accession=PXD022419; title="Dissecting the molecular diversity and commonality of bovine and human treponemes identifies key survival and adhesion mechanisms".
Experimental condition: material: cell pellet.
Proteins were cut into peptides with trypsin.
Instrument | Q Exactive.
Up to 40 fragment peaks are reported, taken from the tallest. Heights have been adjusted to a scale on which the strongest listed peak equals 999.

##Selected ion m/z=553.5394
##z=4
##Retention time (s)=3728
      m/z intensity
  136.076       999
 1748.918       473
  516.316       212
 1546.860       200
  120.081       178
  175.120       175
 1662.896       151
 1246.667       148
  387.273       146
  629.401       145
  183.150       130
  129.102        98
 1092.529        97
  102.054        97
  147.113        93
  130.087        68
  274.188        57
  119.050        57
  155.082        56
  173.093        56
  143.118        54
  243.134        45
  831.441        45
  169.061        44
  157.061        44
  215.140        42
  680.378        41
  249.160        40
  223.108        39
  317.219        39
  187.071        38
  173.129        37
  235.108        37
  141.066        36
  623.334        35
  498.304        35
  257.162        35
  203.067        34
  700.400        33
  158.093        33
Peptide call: EGLYSDFERKDELLELVR 0.99
Elemental formula: C98H155N25O33; Error: +3.0 ppm; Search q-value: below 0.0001; Observed mass: 2210.128 Da; Order not fixed by the main ion series: E1-G2, L3-Y4, E8-L13
Peak labels: 102.054 is a1, 120.081 is immonium F, 136.076 is immonium Y, 158.093 is y1-NH3, 169.061 is b2-H2O, 175.120 is y1, 187.071 is b2, 203.067 is internal-SD, 215.140 is internal-EL-CO, 243.134 is internal-EL, 257.162 is y2-NH3, 274.188 is y2, 387.273 is y3, 498.304 is y4-H2O, 516.316 is y4, 629.401 is y5, 700.400 is y11^2+, 831.441 is y13^2+, 1546.860 is y12, 1748.918 is y14